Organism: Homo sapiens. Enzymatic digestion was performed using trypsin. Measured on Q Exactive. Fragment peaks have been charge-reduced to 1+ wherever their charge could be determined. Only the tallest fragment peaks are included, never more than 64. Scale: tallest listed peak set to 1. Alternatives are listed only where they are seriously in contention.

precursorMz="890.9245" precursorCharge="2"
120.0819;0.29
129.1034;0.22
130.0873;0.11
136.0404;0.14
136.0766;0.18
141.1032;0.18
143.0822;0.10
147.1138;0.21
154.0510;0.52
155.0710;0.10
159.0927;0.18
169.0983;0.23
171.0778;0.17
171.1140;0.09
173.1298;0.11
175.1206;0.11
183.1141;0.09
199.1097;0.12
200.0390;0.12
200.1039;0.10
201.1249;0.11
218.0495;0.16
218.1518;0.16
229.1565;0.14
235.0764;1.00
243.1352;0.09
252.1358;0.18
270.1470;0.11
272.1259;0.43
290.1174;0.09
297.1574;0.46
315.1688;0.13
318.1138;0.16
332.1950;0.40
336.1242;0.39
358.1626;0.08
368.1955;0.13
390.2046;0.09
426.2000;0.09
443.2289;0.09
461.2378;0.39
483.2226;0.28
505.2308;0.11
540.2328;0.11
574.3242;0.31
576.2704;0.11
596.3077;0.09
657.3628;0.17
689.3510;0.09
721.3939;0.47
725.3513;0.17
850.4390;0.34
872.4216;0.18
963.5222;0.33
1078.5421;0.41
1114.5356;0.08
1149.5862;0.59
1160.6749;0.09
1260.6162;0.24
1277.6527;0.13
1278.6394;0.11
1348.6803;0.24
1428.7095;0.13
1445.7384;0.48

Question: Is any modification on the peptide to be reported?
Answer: Yes, this peptide carries oxidation on M2.

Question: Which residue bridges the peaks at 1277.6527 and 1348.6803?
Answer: Between the peaks lies a gap of 71.0276, matching alanine (A), for which the residue mass is 71.0371.

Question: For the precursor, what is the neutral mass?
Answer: In daltons, 1779.834, from (m/z − 1.00728) × 2.

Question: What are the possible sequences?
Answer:
1. SM(ox)TPAQADLEFLENAK (99%)

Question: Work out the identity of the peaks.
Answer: 235.0764 b2; 1149.5862 y10; 1445.7384 y13; 721.3939 y6; 297.1574 int PAQ; 272.1259 b3-CH4SO; 1078.5421 y9; 332.1950 y3; 461.2378 y4; 336.1242 b3; 850.4390 y7; 963.5222 y8; 574.3242 y5; 120.0819 immonium F; 483.2226 int PAQAD; 1260.6162 y11-NH3; 1348.6803 y12; 169.0983 int PA; 129.1034 y1-H2O; 147.1138 y1; 141.1032 int PA-CO; 252.1358 int TPA-H2O; 171.0778 b2-CH4SO; 218.1518 y2; 318.1138 b3-H2O; 368.1955 int PAQA; 315.1688 y3-NH3; 1277.6527 y11; 1428.7095 y13-NH3; 199.1097 int TP; 201.1249 y2-NH3; 270.1470 int TPA; 130.0873 y1-NH3; 505.2308 int DLEF; 200.1039 int AQ; 443.2289 y4-H2O; 243.1352 int LE; 171.1140 int TP-CO; 390.2046 int LEF; 596.3077 int PAQADL; 358.1626 int DLE